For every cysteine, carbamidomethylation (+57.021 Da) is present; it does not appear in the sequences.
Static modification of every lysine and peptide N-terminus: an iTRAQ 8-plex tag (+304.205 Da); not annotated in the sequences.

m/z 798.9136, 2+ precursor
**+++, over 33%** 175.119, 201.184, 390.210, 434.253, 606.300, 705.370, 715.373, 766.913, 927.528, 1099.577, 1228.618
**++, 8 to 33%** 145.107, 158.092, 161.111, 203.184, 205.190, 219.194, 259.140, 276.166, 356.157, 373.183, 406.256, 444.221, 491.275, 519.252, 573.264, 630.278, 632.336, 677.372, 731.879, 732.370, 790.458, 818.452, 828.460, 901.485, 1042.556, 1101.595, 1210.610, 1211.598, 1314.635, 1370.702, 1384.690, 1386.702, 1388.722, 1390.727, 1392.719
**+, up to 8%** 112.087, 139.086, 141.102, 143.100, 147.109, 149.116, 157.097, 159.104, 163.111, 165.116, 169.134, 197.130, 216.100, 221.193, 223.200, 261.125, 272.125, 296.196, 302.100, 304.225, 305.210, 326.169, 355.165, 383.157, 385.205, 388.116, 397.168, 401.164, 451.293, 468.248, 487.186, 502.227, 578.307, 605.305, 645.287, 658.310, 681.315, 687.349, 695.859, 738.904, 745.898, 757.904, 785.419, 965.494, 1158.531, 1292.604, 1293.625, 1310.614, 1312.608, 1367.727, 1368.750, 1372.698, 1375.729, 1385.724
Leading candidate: EGDVIM[Oxidation]LENTR
Estimated probability: 0.99
Mods: oxidation on M6
Molecular formula: C59[13C]7H113N18[15N]O24S
Bond coverage: 10 of 10
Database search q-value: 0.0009
Organism: Phaeodactylum tricornutum
Neutral mass: 1595.813 Da
Order not shown by the fragments: none
Fragment ions: 112.09 [immonium R-NH3] | 158.09 [y1-NH3] | 175.12 [y1] | 259.14 [y2-NH3] | 272.13 [internal GDV] | 276.17 [y2] | 305.21 [whole tag] | 373.18 [y3-NH3] | 385.21 [internal GDVI] | 390.21 [y3] | 406.26 [a1] | 434.25 [b1] | 491.28 [b2] | 502.23 [y4-NH3] | 519.25 [y4] | 578.31 [a3] | 606.30 [b3] | 632.34 [y5] | 677.37 [a4] | 687.35 [b4-H2O] | 705.37 [b4] | 715.37 [y6-CH4SO] | 766.91 [precursor-CH4SO++] | 790.46 [a5] | 818.45 [b5] | 828.46 [y7-CH4SO] | 901.49 [b6-CH4SO] | 927.53 [y8-CH4SO] | 965.49 [b6] | 1042.56 [y9-CH4SO] | 1099.58 [y10-CH4SO]

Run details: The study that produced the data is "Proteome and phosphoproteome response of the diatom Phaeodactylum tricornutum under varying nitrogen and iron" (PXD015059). The sample was sourced from Phaeodactylum tricornutum. The sample: material: cells. Proteolytic enzyme: trypsin. Analysis was carried out on LTQ Orbitrap Velos.